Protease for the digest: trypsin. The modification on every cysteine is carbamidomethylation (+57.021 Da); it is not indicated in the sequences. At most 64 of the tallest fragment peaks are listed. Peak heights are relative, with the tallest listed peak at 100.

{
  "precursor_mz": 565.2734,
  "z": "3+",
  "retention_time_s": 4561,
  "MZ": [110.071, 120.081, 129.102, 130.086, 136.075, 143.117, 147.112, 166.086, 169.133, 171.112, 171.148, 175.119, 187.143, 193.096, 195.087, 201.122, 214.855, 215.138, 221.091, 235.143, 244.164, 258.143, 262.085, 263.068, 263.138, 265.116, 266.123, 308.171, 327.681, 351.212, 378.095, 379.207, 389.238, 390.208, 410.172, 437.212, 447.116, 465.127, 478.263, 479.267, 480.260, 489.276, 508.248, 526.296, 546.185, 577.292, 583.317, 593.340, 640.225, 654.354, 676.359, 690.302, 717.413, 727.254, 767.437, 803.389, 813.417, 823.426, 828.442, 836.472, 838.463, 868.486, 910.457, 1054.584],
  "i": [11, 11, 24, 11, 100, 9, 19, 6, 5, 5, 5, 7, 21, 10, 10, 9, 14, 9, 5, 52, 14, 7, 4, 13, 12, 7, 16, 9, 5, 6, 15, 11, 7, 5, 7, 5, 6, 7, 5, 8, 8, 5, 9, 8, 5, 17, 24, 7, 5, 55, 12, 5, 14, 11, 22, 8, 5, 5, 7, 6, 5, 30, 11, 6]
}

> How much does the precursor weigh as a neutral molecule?
1692.798 Da, from (m/z − 1.00728) × 3.

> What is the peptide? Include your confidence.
{"YVM(+15.99)DDSVTVAEHIAK": "almost certain, 99%"}

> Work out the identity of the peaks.
110.071 imm. H | 129.102 y1-H2O | 130.086 y1-NH3 | 136.075 imm. Y | 147.112 y1 | 201.122 y2-NH3 | 235.143 a2 | 263.138 b2 | 378.095 internal M(+15.99)DD | 410.172 b3 | 437.212 internal VAEH | 465.127 internal M(+15.99)DDS | 640.225 b5 | 727.254 b6 | 767.437 y7 | 868.486 y8 | 1054.584 y10

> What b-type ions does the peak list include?
b2, b3, b5 and b6.

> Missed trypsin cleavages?
Zero.